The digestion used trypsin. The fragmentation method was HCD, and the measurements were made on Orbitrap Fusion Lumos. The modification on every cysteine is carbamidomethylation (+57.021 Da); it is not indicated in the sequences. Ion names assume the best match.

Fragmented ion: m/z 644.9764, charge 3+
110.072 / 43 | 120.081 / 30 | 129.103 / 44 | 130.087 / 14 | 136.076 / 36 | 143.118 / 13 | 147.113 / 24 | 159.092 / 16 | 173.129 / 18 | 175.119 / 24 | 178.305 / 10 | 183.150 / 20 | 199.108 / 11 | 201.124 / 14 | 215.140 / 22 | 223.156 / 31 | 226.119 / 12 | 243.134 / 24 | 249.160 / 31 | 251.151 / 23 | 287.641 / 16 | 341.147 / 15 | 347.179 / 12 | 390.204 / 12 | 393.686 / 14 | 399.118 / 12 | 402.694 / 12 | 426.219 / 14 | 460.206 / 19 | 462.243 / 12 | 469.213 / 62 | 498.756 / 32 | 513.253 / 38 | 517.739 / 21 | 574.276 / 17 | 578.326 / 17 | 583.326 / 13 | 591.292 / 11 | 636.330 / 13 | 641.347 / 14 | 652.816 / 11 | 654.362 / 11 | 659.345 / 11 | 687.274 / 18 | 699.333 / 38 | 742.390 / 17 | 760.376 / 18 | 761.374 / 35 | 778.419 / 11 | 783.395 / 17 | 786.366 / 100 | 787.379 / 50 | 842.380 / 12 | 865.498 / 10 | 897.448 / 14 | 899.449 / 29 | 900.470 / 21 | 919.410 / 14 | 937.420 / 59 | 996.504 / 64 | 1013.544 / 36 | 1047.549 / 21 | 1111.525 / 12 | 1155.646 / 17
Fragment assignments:
- 110.072: immonium H
- 120.081: immonium F
- 159.092: immonium W
- 173.129: internal-LS-28
- 175.119: y1
- 201.124: internal-LS
- 223.156: a2
- 251.151: b2
- 287.641: b5^2
- 393.686: y6^2
- 402.694: b7-18^2
- 426.219: y3
- 460.206: b8-18^2
- 469.213: b8^2
- 498.756: y8^2
- 513.253: y4
- 517.739: b9^2
- 574.276: b5
- 699.333: y5
- 786.366: y6
- 899.449: y7
- 919.410: b8-18
- 937.420: b8
- 996.504: y8
- 1111.525: y9
ID: HIAHDFTDPLSWSHNR
Chance of being right: 0.99
PTMs: none; Formula: C86H121N27O25; Calculated monoisotopic mass: 1931.9027 Da; Error: +2.4 ppm; Backbone bonds with an ion: 10 of 15; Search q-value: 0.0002; Neutral mass: 1931.907 Da; Residues whose order the peaks leave open: H1-I2, A3-D5, F6-T7, H14-N15